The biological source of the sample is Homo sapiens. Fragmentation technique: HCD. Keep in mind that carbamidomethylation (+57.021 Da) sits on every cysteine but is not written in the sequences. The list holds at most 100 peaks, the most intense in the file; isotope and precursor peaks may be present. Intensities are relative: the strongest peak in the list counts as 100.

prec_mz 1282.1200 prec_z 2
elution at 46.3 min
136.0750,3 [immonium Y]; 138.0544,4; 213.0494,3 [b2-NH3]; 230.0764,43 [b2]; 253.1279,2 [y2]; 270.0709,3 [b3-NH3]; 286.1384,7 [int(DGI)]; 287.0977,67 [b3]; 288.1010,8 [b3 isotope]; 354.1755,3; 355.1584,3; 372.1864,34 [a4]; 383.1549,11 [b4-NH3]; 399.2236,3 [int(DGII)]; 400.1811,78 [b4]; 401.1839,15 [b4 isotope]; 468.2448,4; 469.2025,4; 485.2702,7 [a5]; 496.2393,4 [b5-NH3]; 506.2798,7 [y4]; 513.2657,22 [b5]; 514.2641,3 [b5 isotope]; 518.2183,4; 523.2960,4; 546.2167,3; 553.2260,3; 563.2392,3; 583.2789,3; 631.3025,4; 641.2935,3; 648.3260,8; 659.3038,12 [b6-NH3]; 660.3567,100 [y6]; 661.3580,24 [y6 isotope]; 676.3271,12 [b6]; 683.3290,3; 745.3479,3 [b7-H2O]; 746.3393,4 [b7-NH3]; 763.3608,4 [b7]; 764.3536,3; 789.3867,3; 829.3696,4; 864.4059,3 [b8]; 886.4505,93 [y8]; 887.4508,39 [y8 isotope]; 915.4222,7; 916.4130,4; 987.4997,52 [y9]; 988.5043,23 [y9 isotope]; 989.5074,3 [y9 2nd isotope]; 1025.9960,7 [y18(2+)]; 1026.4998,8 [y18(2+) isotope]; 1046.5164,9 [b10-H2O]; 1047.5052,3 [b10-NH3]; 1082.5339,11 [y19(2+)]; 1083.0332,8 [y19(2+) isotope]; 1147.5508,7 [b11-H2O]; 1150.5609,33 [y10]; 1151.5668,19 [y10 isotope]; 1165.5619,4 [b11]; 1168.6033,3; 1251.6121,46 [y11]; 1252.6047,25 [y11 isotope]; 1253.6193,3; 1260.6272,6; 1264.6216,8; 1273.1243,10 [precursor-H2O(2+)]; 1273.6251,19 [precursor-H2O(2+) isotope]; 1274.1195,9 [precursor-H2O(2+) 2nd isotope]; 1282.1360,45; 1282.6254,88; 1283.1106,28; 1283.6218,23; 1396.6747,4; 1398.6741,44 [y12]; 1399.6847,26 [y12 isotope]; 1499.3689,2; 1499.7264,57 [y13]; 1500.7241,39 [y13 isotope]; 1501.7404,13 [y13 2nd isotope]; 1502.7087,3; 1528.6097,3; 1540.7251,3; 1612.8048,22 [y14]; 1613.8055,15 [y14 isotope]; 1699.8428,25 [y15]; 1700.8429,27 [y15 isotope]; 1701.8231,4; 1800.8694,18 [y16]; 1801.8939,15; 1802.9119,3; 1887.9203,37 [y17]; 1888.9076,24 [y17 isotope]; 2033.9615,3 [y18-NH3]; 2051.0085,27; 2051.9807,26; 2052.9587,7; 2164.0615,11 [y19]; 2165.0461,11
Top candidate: NDGIIYSTSLTFTYTPEPGPRPH
Certainty: 99%
Modified residues: none | Protein match: Recombining binding protein suppressor of hairless (RBPJ, Q06330) | Residues: 431-453 | Species: Homo sapiens | Precursor neutral mass: 2562.225 Da